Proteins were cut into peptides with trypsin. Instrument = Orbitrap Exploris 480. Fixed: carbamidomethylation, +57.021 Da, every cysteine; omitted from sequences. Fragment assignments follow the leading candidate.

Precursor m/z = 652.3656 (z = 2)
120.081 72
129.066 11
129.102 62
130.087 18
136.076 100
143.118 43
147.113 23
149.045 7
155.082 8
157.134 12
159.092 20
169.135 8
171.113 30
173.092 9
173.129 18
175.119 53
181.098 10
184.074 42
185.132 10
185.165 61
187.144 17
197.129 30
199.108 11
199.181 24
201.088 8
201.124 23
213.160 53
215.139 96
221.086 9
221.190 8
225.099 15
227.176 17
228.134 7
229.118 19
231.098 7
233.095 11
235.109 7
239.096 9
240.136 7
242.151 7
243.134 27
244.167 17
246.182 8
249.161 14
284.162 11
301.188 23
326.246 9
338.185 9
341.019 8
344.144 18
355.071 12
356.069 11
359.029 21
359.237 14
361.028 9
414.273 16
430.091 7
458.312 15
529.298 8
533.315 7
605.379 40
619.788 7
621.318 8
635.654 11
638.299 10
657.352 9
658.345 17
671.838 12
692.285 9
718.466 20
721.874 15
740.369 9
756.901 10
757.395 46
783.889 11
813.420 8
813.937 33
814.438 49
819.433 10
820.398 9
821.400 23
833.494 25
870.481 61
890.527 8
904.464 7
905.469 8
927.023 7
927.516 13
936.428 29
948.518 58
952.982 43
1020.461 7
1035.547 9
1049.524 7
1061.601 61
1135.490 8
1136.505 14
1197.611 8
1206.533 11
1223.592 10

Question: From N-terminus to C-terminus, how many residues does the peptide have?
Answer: It contains 11 residues.

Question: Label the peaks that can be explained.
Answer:
175.12  y(1)+ +R
359.24  y(3)+ +AL
458.31  y(4)+ +V
605.38  y(5)+ +F
718.47  y(6)+ +L
833.49  y(7)+ +D
948.52  y(8)+ +D
1061.60  y(9)+ +L
243.13  b(2)+ +EI
215.14  a(2)+
344.14  internal LDD
120.08  F immonium

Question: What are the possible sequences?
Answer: EILDDLFVALR
Reliability: 0.99